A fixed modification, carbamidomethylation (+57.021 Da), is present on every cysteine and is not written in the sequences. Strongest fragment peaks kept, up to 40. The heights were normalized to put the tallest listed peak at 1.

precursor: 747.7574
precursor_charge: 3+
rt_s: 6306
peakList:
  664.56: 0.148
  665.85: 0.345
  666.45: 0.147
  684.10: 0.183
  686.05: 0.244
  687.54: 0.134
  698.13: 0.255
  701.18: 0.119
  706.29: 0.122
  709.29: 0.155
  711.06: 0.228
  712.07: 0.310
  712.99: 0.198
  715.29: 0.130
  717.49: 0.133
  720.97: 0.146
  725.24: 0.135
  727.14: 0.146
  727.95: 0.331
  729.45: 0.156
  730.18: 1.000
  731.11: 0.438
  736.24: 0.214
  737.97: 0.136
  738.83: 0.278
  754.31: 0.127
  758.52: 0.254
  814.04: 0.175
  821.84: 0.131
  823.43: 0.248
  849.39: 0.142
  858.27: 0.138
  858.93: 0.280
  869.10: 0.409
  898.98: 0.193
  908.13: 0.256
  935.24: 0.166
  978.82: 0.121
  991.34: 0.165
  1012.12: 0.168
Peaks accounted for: {"y17++": 908.13, "b13++": 686.05, "b19++": 991.34, "b17-H2O++": 869.10, "y7 or y14++": 758.52, "b8-H2O or y15++": 823.43}
Assignment: SLLIVAEDLESEALGTLIINK, probability 90%
Mods: none; Formula: C100H173N23O34; Theoretical neutral mass: 2240.2515 Da; Mass error: -0.5 ppm; Matched intensity: 18%; Bonds covered: 3 of 20; Neutral mass: 2240.250 Da

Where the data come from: The protein sample was treated with trypsin for digestion. Ions fragmented via CID. Fragment masses are of low resolution, good to about 0.5 m/z.